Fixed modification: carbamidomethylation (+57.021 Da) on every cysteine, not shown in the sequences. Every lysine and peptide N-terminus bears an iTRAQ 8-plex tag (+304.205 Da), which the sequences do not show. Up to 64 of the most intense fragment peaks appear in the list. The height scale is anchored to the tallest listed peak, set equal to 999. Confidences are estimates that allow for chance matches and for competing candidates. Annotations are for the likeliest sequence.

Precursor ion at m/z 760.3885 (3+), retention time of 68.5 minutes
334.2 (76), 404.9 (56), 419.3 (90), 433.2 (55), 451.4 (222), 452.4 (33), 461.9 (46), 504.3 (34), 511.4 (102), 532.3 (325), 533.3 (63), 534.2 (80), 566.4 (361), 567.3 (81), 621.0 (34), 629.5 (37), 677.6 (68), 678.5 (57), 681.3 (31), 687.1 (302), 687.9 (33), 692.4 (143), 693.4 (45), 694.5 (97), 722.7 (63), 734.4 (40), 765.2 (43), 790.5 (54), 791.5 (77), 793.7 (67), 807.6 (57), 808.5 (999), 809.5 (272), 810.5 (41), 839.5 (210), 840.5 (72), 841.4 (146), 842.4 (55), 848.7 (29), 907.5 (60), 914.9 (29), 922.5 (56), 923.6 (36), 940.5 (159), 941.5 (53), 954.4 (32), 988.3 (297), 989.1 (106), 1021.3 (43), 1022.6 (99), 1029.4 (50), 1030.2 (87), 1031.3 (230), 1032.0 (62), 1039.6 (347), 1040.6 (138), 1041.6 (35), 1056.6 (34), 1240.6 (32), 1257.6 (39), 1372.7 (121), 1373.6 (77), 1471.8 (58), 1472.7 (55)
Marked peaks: 451.4 -> y1 +K, 566.4 -> y2 +D, 694.5 -> y3 +Q, 808.5 -> y5 +GG, 404.9 -> y5++, 907.5 -> y6 +V, 1022.6 -> y7 +D, 419.3 -> b1 +N, 532.3 -> b2 +I, 692.4 -> b3 +C, 839.5 -> b4 +F, 940.5 -> b5 +T, 1039.6 -> b6 +V, 1257.6 -> b7 +W[Dioxidation], 629.5 -> b7++, 1372.7 -> b8 +D, 687.1 -> b8++, 1471.8 -> b9 +V, 734.4 -> y4-NH3, 790.5 -> y5-H2O, 791.5 -> y5-NH3, 504.3 -> a2, 452.4 -> y1 isotope, 533.3 -> b2 isotope, 567.3 -> y2 isotope, 693.4 -> b3 isotope, 809.5 -> y5 isotope, 840.5 -> b4 isotope, 941.5 -> b5 isotope, 1040.6 -> b6 isotope, 1373.6 -> b8 isotope, 1472.7 -> b9 isotope
Assignment: NICFTVW[Dioxidation]DVGGQDK
Reliability: fairly confident
Not ruled out: none in contention
Precursor mass error: -3.4 ppm | Explained intensity: 69% | Precursor neutral mass: 2278.144 Da

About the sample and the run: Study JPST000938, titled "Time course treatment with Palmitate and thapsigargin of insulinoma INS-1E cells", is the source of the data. Organism(s): Rattus rattus. Peptides were produced with trypsin as the protease. Acquired on LTQ Orbitrap Velos with CID. Fragment m/z values are accurate only to about 0.5.